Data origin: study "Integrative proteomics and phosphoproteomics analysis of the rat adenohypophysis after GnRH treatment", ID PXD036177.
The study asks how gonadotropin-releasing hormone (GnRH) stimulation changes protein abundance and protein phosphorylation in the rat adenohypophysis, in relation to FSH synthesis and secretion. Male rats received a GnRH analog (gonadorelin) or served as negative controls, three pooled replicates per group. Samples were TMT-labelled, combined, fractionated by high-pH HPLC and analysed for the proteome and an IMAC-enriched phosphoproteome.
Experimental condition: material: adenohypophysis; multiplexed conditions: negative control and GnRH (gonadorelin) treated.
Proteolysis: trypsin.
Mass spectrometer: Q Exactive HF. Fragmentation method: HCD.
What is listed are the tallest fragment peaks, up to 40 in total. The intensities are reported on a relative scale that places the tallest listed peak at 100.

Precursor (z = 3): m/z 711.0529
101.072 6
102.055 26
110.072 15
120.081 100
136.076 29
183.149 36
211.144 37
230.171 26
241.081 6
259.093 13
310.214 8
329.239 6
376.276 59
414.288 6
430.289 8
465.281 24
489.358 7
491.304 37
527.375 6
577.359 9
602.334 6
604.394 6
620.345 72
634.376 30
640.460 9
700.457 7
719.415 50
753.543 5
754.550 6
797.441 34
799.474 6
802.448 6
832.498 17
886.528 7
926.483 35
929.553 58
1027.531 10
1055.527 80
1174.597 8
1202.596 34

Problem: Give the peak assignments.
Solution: 376.276: y_1 +K[TMT6plex], 491.304: y_2 +D, 620.345: y_3 +E, 719.415: y_4 +V, 832.498: y_5 +L, 929.553: y_6 +P, 465.281: y_6^2, 329.239: b_1 +[TMT6plex]-V, 430.289: b_2 +T, 577.359: b_3 +F, 634.376: b_4 +G, 797.441: b_5 +Y, 926.483: b_6 +E, 1055.527: b_7 +E, 1202.596: b_8 +F, 602.334: y_3-18, 1027.531: a_7, 1174.597: a_8, 183.149: internal PL-28, 211.144: internal PL, 241.081: internal EE-18, 259.093: internal EE, 310.214: internal PLV, 102.055: Imm-E, 120.081: Imm-F, 136.076: Imm-Y, 230.171: tag ion

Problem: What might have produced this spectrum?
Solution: [TMT6plex]-VTFGYEEFPLVEDK[TMT6plex], probability 99%